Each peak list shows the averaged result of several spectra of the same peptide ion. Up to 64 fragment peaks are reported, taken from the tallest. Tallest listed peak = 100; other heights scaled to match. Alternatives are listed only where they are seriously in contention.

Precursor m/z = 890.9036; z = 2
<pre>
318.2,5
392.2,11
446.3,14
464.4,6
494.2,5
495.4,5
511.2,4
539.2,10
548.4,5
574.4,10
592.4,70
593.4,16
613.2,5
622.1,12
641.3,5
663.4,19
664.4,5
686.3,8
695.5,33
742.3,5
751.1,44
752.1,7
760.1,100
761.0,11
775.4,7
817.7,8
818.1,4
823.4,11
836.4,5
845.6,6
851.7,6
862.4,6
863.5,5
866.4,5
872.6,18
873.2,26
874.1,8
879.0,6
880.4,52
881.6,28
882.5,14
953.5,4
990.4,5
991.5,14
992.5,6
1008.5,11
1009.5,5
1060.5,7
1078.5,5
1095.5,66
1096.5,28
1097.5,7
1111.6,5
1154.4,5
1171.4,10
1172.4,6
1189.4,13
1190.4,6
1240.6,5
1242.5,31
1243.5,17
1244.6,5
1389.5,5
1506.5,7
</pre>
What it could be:
1) FDEFFSQGC[+57.0215]APGYKK [0.99]
PTMs: carbamidomethylation on C9; Formula: C82H113N19O24S; Monoisotopic mass: 1779.7927 Da; Matched intensity: 74%; Source protein: Serotransferrin (Tf, P12346); Protein's organism: Rattus norvegicus; Residues the ladder does not order: F1-D2, P11-Y13
Fragment ions: 392.2 -> b3 | 511.2 -> a4 | 539.2 -> b4 | 548.4 -> y10++ | 574.4 -> y5-H2O | 592.4 -> y5 | 593.4 -> y5 isotope | 622.1 -> y11++ | 663.4 -> y6 | 664.4 -> y6 isotope | 686.3 -> b5 | 695.5 -> y12++ | 751.1 -> y13-H2O++ | 760.1 -> y13++ | 817.7 -> y14++ or b14++ | 823.4 -> y7 | 862.4 -> y8-H2O | 880.4 -> y8 | 881.6 -> y8 isotope | 991.5 -> y9-NH3 | 992.5 -> y9-NH3 isotope | 1008.5 -> y9 | 1009.5 -> y9 isotope | 1078.5 -> y10-NH3 | 1095.5 -> y10 | 1096.5 -> y10 isotope | 1171.4 -> b10-H2O | 1189.4 -> b10 | 1190.4 -> b10 isotope | 1242.5 -> y11 | 1243.5 -> y11 isotope | 1506.5 -> b13

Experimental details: Sample: Rattus norvegicus. Precursor fragmentation: CID. Fragments were measured at unit resolution, so match them within 0.5 m/z.